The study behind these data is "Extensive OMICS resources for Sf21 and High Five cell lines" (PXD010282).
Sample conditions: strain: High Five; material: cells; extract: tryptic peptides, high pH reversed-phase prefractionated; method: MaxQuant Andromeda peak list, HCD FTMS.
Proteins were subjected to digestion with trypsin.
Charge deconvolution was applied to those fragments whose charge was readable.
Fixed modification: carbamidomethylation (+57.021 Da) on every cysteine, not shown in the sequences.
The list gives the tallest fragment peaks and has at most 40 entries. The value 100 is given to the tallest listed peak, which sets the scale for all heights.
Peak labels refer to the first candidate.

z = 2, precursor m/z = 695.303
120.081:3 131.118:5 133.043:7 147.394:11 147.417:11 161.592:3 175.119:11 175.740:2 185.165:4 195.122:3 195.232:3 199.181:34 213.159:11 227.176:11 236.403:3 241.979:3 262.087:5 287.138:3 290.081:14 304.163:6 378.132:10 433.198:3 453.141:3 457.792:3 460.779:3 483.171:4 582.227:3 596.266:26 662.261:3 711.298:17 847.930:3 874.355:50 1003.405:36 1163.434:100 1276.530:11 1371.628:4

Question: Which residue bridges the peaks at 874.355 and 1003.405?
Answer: That is a gap of 129.050, so it matches glutamate (E) (residue mass 129.043).

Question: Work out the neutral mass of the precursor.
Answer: A neutral mass of 1388.591 Da follows from (m/z − 1.00728) × 2.

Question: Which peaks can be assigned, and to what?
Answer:
| m/z | ion |
|---|---|
| 175.12 | y1 +R |
| 304.16 | y2 +E |
| 433.20 | y3 +E |
| 596.27 | y4 +Y |
| 711.30 | y5 +D |
| 874.36 | y6 +Y |
| 1003.41 | y7 +E |
| 1163.43 | y8 +C |
| 582.23 | y8++ |
| 1276.53 | y9 +L |
| 227.18 | b2 +IL |
| 287.14 | y2-NH3 |
| 199.18 | a2 |
| 262.09 | int CE-CO |
| 290.08 | int CE |
| 133.04 | immonium C(cam) |

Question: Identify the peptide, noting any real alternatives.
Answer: ILCEYDYEER, 99%